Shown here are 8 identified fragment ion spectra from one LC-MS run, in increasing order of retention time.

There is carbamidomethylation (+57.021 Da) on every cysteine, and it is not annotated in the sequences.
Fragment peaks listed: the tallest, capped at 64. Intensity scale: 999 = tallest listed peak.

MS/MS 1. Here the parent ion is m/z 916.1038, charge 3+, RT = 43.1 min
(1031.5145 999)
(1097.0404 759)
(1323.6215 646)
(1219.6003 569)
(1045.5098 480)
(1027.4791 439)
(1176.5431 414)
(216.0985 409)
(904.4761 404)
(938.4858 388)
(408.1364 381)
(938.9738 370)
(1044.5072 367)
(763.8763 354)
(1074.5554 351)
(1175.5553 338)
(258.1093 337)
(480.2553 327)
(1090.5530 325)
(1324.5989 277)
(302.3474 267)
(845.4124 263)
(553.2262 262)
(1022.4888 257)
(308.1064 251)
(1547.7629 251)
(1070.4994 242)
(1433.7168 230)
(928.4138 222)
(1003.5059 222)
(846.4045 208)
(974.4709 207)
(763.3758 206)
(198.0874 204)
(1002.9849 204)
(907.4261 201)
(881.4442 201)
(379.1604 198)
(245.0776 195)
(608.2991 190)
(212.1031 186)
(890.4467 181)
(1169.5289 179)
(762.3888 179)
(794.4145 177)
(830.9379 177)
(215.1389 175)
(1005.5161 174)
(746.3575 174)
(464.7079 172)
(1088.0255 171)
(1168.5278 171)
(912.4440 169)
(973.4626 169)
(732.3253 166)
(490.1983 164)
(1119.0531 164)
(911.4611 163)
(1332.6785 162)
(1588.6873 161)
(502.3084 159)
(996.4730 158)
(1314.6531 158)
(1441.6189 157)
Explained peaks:
1031.51 y18^2+
1097.04 y19^2+
1219.60 y10
938.49 y16^2+
258.11 b3-H2O
1090.55 y9
553.23 b5
1022.49 y18-H2O^2+
1547.76 y13
1433.72 y12
1002.98 y17^2+
379.16 internal TNY
890.45 y7
762.39 y6
830.94 y14^2+
1088.03 y19-H2O^2+
1332.68 y11
502.31 y4
1314.65 y11-H2O
Potential peptides:
- SSTNYMGESQLNTIESLQMEAQRK selected as M+1 | good, 90%
PTMs: none
Calculated mass: 2744.2745 Da
Intensity explained: 34%
Backbone bonds with an ion: 13 of 23

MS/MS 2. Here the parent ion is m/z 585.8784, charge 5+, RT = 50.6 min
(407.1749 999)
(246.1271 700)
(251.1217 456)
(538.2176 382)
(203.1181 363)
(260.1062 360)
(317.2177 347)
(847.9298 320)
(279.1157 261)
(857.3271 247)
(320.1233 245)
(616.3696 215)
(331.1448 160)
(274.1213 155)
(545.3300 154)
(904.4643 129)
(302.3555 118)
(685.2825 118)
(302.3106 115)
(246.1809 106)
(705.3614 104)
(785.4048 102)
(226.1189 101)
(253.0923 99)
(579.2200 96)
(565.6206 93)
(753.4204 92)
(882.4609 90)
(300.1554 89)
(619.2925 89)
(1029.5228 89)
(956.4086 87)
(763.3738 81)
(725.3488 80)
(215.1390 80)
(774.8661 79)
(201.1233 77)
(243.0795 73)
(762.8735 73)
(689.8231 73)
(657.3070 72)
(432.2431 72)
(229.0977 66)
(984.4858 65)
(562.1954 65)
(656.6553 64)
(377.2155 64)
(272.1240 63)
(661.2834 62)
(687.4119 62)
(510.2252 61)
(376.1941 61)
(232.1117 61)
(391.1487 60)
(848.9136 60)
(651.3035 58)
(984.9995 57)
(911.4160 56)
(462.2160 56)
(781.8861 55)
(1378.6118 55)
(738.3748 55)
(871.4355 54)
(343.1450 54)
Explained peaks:
407.17 b3
246.13 internal CL-CO
251.12 a2
538.22 b4
260.11 internal MQ
317.22 y3
847.93 y15^2+
279.12 b2
857.33 b7
320.12 internal FGD
616.37 y6
331.14 internal CLG
274.12 internal CL
545.33 y5
904.46 y16^2+
685.28 b5
246.18 y2
705.36 y12^2+
253.09 internal DH
565.62 y15^3+
753.42 y7
882.46 y8
300.16 internal ALD
1029.52 y9
956.41 b8
763.37 y13^2+ isotope
762.87 y13^2+
432.24 y4
984.49 y17^2+
656.66 y17^3+
377.22 y7^2+
272.12 internal GDV
232.11 internal MQ-CO
391.15 internal MQM
Potential peptides:
- FMQMFGDVCLGIDHDKFEHALDAVK selected as M+2 | firm, 99%
PTMs: only the fixed ones
Calculated mass: 2922.3503 Da
Intensity explained: 73%
Backbone bonds with an ion: 18 of 24
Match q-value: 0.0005

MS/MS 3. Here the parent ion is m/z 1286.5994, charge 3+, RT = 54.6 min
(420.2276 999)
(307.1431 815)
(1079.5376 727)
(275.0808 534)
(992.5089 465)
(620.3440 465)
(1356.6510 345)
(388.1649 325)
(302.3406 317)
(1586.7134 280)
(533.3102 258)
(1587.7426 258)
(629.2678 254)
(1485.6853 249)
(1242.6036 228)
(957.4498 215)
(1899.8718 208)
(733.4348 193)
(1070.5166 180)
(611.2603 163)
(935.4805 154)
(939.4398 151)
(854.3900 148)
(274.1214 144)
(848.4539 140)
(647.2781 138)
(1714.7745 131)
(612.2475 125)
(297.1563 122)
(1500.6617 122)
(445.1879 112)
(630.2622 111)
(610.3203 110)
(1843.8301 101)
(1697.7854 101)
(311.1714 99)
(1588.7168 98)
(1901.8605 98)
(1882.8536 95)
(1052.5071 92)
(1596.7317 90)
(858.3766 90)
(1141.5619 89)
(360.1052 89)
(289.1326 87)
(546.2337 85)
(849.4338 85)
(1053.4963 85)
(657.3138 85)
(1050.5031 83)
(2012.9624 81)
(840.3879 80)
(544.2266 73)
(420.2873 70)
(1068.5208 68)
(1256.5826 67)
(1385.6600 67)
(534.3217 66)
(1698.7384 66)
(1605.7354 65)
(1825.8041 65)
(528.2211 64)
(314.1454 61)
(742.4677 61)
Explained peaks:
420.23 y3
307.14 y2
1079.54 y10
275.08 b2
992.51 y9
620.34 y5
1356.65 y12
388.16 b3
533.31 y4
629.27 b6-H2O
1485.69 y13
1242.60 y11
957.45 b9
1899.87 y17
733.43 y6
1070.52 b10
935.48 y8
939.44 b9-H2O
274.12 internal CI
848.45 y7
647.28 b6
1714.77 b16
1500.66 b14
445.19 b4
630.26 b6-NH3
610.32 internal PNVLAD
1843.83 b17
1697.79 b16-NH3
311.17 internal PNV
1882.85 y17-NH3
1052.51 b10-H2O
1596.73 b15-NH3
858.38 b8
1141.56 b11
360.11 internal DED
289.13 y2-H2O
546.23 b5
1053.50 b10-NH3
2012.96 y18
1256.58 b12
528.22 b5-H2O
314.15 internal GQQ
Potential peptides:
- NCIGTTPNVLADEDITELGQQTENYSGSDLSILCK selected as M+2 | firm, 99%
PTMs: only the fixed ones
Calculated mass: 3854.7826 Da
Intensity explained: 78%
Backbone bonds with an ion: 26 of 34
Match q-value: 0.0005

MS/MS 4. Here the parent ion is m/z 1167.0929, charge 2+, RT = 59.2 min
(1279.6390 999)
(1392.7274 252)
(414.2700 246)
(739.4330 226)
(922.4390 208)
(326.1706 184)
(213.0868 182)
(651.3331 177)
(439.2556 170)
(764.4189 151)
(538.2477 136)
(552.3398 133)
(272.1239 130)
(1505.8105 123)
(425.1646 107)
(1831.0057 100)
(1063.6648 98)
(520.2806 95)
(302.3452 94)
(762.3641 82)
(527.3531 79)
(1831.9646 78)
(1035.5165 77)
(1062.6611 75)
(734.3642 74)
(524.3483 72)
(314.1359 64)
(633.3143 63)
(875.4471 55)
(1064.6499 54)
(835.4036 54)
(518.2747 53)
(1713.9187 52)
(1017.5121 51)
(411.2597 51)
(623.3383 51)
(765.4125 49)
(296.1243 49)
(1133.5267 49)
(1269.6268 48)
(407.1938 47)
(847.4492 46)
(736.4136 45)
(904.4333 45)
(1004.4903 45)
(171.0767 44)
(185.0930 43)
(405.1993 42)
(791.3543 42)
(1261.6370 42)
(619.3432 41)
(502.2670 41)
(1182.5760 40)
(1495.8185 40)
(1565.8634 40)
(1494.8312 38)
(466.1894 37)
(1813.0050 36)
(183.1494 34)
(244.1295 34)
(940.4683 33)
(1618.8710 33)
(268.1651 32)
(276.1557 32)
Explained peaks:
1279.64 y11
1392.73 y12
922.44 y8
326.17 internal PDL
213.09 internal PD
651.33 internal PDPDLL
439.26 internal PDLL
538.25 internal PDPDL
552.34 internal PDLLL
272.12 b3-H2O
1505.81 y13
425.16 internal PDPD
1831.01 y16
1035.52 y9
734.36 y6
314.14 internal TPD
633.31 y5
835.40 y7
518.27 y4
1017.51 y9-H2O
296.12 internal TPD-H2O
904.43 y8-H2O
171.08 b2-H2O
185.09 internal PD-CO
405.20 y3
1261.64 y11-H2O
1182.58 y10
940.47 b9
1618.87 y14
276.16 y2
Potential peptides:
- STTPDPDLLLPFISTTDIEEK selected as M+1 | firm, 99%
PTMs: none
Calculated mass: 2331.1733 Da
Intensity explained: 62%
Backbone bonds with an ion: 14 of 20
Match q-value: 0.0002

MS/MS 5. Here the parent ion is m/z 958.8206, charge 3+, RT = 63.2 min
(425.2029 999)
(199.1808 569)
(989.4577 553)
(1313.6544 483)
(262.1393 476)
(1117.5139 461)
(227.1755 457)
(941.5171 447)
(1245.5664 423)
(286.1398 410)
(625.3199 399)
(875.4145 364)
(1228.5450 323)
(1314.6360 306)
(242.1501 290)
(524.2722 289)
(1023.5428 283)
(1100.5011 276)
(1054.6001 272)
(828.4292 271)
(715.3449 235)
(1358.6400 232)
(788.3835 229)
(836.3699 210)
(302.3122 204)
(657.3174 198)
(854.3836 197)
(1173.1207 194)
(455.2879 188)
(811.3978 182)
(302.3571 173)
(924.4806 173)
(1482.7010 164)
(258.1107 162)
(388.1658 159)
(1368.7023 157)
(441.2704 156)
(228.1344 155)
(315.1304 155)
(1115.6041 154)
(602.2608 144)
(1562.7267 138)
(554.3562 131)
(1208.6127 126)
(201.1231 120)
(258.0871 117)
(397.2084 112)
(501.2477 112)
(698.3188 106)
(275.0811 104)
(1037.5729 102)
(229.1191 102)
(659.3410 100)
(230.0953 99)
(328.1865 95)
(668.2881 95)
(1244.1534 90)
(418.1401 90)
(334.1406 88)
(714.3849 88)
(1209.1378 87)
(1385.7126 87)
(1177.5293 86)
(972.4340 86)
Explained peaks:
425.20 y3
199.18 a2
989.46 y8
262.14 y2
1117.51 y9
227.18 b2
941.52 b8
1245.57 y10
625.32 y5
875.41 y7
1228.55 y10-NH3
242.15 internal IQ
524.27 y4
1100.50 y9-NH3
1054.60 b9
828.43 b7
788.38 y6
455.29 b4
811.40 b7-NH3
924.48 b8-NH3
258.11 internal QE
388.17 internal CNL
441.27 internal ILDV
228.13 internal NL
315.13 internal QEG
554.36 b5
201.12 internal TV
501.25 internal CNLI
275.08 internal CN
1037.57 b9-NH3
229.12 internal LD
328.19 internal LDV
334.14 internal EGF
714.38 b6
972.43 y8-NH3
Potential peptides:
- LILDVCNLIQEGFLQQNSYTVYDK selected as M+1 | firm, 99%
PTMs: only the fixed ones
Calculated mass: 2872.4317 Da
Intensity explained: 65%
Backbone bonds with an ion: 16 of 23
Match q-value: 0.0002

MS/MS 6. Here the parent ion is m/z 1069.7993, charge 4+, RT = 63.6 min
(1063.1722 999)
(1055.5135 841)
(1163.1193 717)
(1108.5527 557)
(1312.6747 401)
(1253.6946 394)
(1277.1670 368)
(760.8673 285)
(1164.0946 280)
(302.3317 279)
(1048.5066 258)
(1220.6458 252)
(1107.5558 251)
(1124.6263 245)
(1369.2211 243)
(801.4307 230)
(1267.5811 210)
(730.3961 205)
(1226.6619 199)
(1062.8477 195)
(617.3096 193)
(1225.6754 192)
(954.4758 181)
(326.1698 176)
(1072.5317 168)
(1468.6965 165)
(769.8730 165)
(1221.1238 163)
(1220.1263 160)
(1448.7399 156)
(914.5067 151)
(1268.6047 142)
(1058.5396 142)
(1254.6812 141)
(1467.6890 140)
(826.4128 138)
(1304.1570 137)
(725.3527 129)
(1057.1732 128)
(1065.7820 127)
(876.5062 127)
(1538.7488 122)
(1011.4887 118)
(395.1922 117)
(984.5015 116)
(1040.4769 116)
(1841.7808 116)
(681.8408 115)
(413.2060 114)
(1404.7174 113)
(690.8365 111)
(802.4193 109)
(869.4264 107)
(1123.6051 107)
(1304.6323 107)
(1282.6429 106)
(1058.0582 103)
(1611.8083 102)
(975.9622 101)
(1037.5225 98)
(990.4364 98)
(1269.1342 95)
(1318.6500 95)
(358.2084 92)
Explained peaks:
1055.51 b10
1163.12 y20^2+
1312.67 y23^2+
1253.69 y11
1277.17 y22^2+
760.87 b15-H2O^2+
1369.22 y24^2+
801.43 y7
1267.58 b12
730.40 y6
617.31 y5
954.48 b9
326.17 internal PDL
1072.53 b21-NH3^2+
1468.70 b14 isotope
769.87 b15^2+
1220.13 y21^2+
914.51 y8
1467.69 b14
826.41 b16^2+
1304.16 y23-NH3^2+
725.35 b14-H2O^2+
1538.75 b15
984.50 y17^2+
681.84 b13-H2O^2+
1404.72 y25^2+
690.84 b13^2+
1058.06 y18^2+
975.96 b19^2+
1318.65 b25^2+
358.21 y3
Potential peptides:
- VSEGRPEQATPDLSALANNPLFSQLRDDPEIIALMQNPK selected as M+1 | firm, 99%
PTMs: none
Calculated mass: 4274.1641 Da
Intensity explained: 52%
Backbone bonds with an ion: 19 of 38
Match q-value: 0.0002

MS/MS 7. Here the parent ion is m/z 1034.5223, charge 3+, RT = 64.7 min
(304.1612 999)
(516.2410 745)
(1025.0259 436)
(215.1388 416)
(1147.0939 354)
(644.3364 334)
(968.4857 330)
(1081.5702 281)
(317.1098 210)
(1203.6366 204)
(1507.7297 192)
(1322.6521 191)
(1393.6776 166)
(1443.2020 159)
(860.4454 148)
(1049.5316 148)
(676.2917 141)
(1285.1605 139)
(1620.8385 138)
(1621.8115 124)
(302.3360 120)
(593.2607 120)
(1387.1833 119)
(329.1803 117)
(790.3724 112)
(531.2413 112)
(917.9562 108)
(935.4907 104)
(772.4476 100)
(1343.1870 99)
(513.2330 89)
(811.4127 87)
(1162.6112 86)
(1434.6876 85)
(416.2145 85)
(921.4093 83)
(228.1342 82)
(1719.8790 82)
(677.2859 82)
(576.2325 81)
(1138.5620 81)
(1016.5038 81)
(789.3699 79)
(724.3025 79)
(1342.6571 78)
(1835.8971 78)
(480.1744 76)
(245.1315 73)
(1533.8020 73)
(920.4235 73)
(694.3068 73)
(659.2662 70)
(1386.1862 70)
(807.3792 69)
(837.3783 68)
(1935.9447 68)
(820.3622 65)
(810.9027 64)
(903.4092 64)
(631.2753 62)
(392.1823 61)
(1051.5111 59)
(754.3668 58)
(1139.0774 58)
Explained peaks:
304.16 y2
516.24 y4
1025.03 y17^2+
215.14 b2
1147.09 y19^2+
644.34 y5
968.49 y16^2+
1081.57 y18^2+
317.11 internal NSD
1203.64 y20^2+
1507.73 y12
1322.65 y10
1393.68 y11
1443.20 y24^2+
860.45 y14^2+
1049.53 y8
676.29 b6-H2O
1285.16 y21^2+
1620.84 y13
329.18 b3
790.37 b7-NH3
531.24 b5
917.96 y15^2+
935.49 y7
513.23 b5-H2O
1162.61 y9
1434.69 y24-NH3^2+
416.21 b4
921.41 b8-NH3
228.13 internal LN
1719.88 y14
677.29 b6-NH3
1138.56 y19-NH3^2+
1016.50 y17-NH3^2+
789.37 b7-H2O
1342.66 y22^2+
480.17 internal NSDY
245.13 internal LM
920.42 b8-H2O
694.31 b6
1386.19 y23^2+
807.38 b7
1935.94 y16
810.90 y13^2+
392.18 internal DYL
1051.51 b9
754.37 y12^2+
Potential peptides:
- TLNSDYLMILTDVLNACINYKKPDER selected as M+2 | firm, 99%
PTMs: only the fixed ones
Calculated mass: 3098.5417 Da
Intensity explained: 85%
Backbone bonds with an ion: 21 of 25
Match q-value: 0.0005

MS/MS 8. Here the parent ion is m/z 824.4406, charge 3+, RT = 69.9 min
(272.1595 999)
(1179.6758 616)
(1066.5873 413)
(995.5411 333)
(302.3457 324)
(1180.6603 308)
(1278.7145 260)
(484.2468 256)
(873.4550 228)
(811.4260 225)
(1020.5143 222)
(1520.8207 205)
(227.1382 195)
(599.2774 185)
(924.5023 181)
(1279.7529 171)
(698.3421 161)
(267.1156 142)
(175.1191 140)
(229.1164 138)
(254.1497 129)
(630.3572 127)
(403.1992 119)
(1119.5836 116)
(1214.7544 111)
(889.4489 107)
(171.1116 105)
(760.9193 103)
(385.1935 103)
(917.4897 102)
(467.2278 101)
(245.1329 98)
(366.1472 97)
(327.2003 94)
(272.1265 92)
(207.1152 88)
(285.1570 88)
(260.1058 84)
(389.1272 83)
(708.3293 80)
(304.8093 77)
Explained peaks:
272.16 b3
1179.68 y11
1066.59 y10
995.54 y9
1278.71 y12
484.25 y4
873.46 y17-NH3^2+
811.43 y7
1520.82 y15
599.28 y5
924.50 y8
698.34 y6
254.15 b3-H2O
403.20 b4
171.11 internal LG
760.92 y15^2+
385.19 b4-H2O
917.49 y18^2+
467.23 y4-NH3
366.15 internal MYA
708.33 b7
Potential peptides:
- SALMYAAELGNAVLAALLVDHEAK selected as M+1 | firm, 99%
PTMs: none
Calculated mass: 2469.2937 Da
Intensity explained: 64%
Backbone bonds with an ion: 14 of 23
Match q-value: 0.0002

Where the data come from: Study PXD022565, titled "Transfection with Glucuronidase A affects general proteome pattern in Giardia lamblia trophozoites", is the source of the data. Sample organism: Giardia duodenalis assemblage B. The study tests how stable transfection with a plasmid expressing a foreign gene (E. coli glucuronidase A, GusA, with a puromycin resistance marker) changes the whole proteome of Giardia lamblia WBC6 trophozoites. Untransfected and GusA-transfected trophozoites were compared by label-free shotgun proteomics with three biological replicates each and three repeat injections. The digesting enzyme was trypsin. The spectra come from Q Exactive HF, and fragmentation was by HCD.